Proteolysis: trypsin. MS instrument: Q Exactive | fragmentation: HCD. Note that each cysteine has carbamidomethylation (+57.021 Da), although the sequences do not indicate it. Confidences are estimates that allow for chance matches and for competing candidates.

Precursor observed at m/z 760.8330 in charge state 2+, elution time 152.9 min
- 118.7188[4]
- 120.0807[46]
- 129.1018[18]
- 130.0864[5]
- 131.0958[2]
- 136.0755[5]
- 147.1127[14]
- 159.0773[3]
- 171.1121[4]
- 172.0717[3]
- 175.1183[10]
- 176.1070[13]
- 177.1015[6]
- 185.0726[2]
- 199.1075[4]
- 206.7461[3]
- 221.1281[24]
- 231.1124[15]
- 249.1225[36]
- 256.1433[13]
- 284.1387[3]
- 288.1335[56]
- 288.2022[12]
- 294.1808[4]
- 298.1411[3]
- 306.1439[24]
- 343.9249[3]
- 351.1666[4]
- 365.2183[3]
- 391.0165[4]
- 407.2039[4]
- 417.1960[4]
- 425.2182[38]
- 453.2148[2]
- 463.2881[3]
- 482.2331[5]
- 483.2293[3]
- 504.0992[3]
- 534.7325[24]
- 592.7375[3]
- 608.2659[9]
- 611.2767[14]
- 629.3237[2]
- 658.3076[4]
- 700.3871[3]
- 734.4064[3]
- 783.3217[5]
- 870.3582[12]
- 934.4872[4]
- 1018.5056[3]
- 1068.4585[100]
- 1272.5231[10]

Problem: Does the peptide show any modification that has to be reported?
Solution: No modification to report.

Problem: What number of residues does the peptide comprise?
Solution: The peptide has 14 residues.

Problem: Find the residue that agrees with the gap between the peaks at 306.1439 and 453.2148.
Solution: The gap equals 147.0709 and corresponds to phenylalanine (F), which has a residue mass of 147.0684.

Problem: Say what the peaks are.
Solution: {"1068.4585": "y10", "288.1335": "b3-H2O", "120.0807": "imm. F", "425.2182": "y3", "249.1225": "b2", "221.1281": "a2", "306.1439": "b3", "534.7325": "y10(2+)", "231.1124": "b2-H2O", "611.2767": "y5", "870.3582": "y8", "175.1183": "y1", "608.2659": "y11(2+)", "783.3217": "y7", "136.0755": "imm. Y", "482.2331": "y4", "171.1121": "PT-CO internal", "199.1075": "PT internal", "407.2039": "y3-H2O", "159.0773": "TG internal", "453.2148": "b4"}

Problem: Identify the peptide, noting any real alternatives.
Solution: FTGFPTSGDEGSYR [very strong, 99%]

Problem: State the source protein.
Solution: Dystroglycan 1 (TRIADDRAFT_60041, B3S750, Trichoplax adhaerens), residues 62 to 75.

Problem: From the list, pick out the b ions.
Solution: b2, b3 and b4.